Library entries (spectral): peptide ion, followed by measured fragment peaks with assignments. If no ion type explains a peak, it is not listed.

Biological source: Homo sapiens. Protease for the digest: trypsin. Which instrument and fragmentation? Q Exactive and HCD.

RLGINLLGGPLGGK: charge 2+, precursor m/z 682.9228
129.102 41 y1-H2O+
130.086 16 y1-NH3+
147.113 30 y1+
186.124 8 y2-H2O+
204.134 38 y2+
261.156 93 y3+
268.166 6 internal-GPL
325.188 5 internal-LGGP
390.758 5 b7++
419.268 12 b8++
440.300 5 b4+
447.779 10 b9++
471.292 29 y5+
496.308 6 b10++
528.313 21 y6+
554.340 11 b5+
585.335 40 y7+
639.429 11 a6+
667.423 21 b6+
673.915 16 parent-H2O++
674.409 44 parent-NH3++
698.417 14 y8+
752.512 21 a7+
780.507 45 b7+
811.503 5 y9+
837.529 30 b8+
866.555 7 a9+
877.525 7 b9-NH3+
894.550 100 b9+
925.553 5 y10+
1076.693 55 a11+
1104.686 52 b11+
1133.714 9 a12+
1161.709 39 b12+
1190.736 6 a13+
1218.731 29 b13+
ID confidence: near certain

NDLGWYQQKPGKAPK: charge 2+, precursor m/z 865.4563
129.102 26 y1-H2O+
147.113 15 y1+
159.091 18 imm. W
202.082 8 a2+
226.155 17 y2-H2O+
230.077 50 b2+
244.108 8 internal-GW
244.165 72 y2+
257.161 6 internal-QK
283.176 11 internal-KPG
292.129 7 internal-YQ
315.202 34 y3+
343.161 35 b3+
354.213 19 internal-QKP
383.154 6 b4-NH3+
400.182 34 b4+
420.186 8 internal-YQQ
500.318 6 y5+
558.267 19 b9-H2O++
569.236 5 b5-NH3+
572.827 12 y10++
586.261 17 b5+
597.371 100 y6+
665.866 17 y11++
694.377 30 y12++
725.465 32 y7+
743.873 7 b13++
749.326 11 b6+
750.918 56 y13++
808.432 9 y14++
836.500 10 y8-NH3+
853.524 18 y8+
856.944 32 parent-NH3++
877.382 6 b7+
964.558 16 y9-NH3+
981.582 29 y9+
1005.444 9 b8+
1133.531 9 b9+
1144.648 76 y10+
1330.727 15 y11+
1387.747 45 y12+
1415.701 10 b12+
1468.735 15 b13-H2O+
1486.742 21 b13+
ID confidence: near certain

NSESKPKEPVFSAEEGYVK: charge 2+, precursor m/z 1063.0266
102.055 7 imm. E
129.102 32 y1-H2O+
136.075 4 imm. Y
147.113 4 y1+
202.082 22 b2+
216.134 20 internal-SK
246.181 11 y2+
313.113 3 b3-H2O+
331.125 16 b3+
345.175 3 internal-ESK
400.146 9 b4-H2O+
401.130 3 b4-NH3+
409.243 3 y3+
418.156 23 b4+
466.266 16 y4+
546.252 9 b5+
595.307 11 y5+
790.403 7 y14++
854.449 9 y15++
858.904 11 b16++
882.422 16 y8+
883.414 4 b8-NH3+
897.965 14 y16++
900.438 17 b8+
931.430 7 b17-H2O++
940.438 11 b17++
989.975 10 b18++
1006.001 3 y18++
1029.484 10 y9+
1054.014 12 parent-H2O++
1054.510 36 parent-NH3++
1096.556 3 b10+
1225.609 49 y11+
1243.630 4 b11+
1336.639 3 y12-H2O+
1354.651 12 y12+
1530.739 7 b14+
1579.797 100 y14+
1659.780 10 b15+
ID confidence: near certain

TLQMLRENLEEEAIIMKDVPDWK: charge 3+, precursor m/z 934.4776
101.071 11 imm. Q
102.055 8 imm. E
129.102 26 y1-H2O+
130.086 12 y1-NH3+
147.113 22 y1+
159.091 23 imm. W
187.144 33 a2+
213.087 6 internal-PD
215.139 15 b2+
259.092 11 internal-EE
260.142 7 internal-MK
316.165 13 y2-NH3+
330.129 7 internal-EEA
333.191 100 y2+
343.197 15 b3+
388.134 6 internal-EEE
399.166 6 internal-PDW
474.237 9 b4+
493.757 5 b8++
509.754 6 y8++
527.259 6 y4-H2O+
545.270 71 y4+
550.300 8 b9++
566.296 10 y9++
587.320 11 b5+
614.820 12 b10++
622.843 6 y10++
644.339 26 y5+
658.358 5 y11++
679.341 22 b11++
735.353 7 b12-NH3++
743.423 6 b6+
743.862 36 b12++
759.365 23 y6+
770.376 6 b13-H2O++
770.872 7 b13-NH3++
779.381 28 b13++
887.460 30 y7+
986.504 14 b8+
1018.500 44 y8+
1079.545 35 b18++
1099.590 18 b9+
1129.079 18 b19++
1131.584 40 y9+
1228.633 22 b10+
1235.120 29 b21++
1244.671 13 y10+
1315.705 8 y11+
1357.677 12 b11+
1486.718 13 b12+
1557.755 28 b13+
1642.849 6 a14+
1670.839 19 b14+
1783.924 12 b15+
1914.968 6 b16+
ID confidence: near certain

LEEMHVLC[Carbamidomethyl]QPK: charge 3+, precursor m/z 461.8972
102.055 30 imm. E
110.071 95 imm. H
129.102 64 y1-H2O+
130.086 15 y1-NH3+
147.113 30 y1+
209.139 34 internal-HV-CO
215.139 64 a2+
226.118 15 internal-QP
226.155 17 y2-H2O+
231.097 13 internal-EE-CO
237.135 34 internal-HV
243.133 20 b2+
244.166 95 y2+
259.092 20 internal-EE
269.107 20 internal-MH
289.096 12 internal-C[Carbamidomethyl]Q
354.213 13 y3-H2O+
355.198 14 y3-NH3+
380.138 23 internal-EMH-H2O
398.149 24 internal-EMH
441.236 76 y7++
506.757 24 y8++
527.191 24 internal-EEMH
532.254 36 y4+
562.273 24 y9-H2O++
571.277 17 y9++
626.793 45 y10-H2O++
635.798 40 y10++
645.338 100 y5+
739.343 13 b6+
744.406 91 y6+
881.463 32 y7+
ID confidence: near certain